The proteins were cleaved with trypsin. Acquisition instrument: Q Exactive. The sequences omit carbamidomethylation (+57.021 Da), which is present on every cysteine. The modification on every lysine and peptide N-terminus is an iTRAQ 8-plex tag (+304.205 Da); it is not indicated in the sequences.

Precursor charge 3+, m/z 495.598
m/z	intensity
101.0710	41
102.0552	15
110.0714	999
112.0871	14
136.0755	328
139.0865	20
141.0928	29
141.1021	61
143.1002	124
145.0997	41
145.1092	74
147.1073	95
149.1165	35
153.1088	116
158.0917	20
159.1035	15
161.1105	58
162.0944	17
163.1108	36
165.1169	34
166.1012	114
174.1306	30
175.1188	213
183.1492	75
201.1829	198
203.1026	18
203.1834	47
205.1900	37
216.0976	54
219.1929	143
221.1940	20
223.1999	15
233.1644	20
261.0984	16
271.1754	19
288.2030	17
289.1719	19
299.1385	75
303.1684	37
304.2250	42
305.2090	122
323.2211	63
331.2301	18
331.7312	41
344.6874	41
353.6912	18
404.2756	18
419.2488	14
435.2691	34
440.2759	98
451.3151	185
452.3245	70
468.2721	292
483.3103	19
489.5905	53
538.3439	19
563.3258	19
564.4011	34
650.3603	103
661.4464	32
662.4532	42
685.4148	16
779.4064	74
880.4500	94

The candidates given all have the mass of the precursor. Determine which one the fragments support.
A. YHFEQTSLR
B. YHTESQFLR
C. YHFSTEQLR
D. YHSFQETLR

Option B: YHTESQFLR. b and y ions that find a matching peak: 5 for A, 10 for B, 5 for C and 5 for D.

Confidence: 0.99
Peak assignments:
* 175.1188 = y1
* 288.2030 = y2
* 435.2691 = y3
* 563.3258 = y4
* 650.3603 = y5
* 779.4064 = y6
* 880.4500 = y7
* 468.2721 = b1
* 303.1684 = b2²⁺
* 353.6912 = b3²⁺
* 158.0917 = y1-NH3
* 271.1754 = y2-NH3
* 344.6874 = b3-H2O²⁺
* 440.2759 = a1
* 489.5905 = precursor-H2O³⁺
* 216.0976 = int. SQ
* 101.0710 = Q immonium
* 102.0552 = E immonium
* 110.0714 = H immonium
* 112.0871 = R-NH3 immonium
* 136.0755 = Y immonium
* 305.2090 = whole tag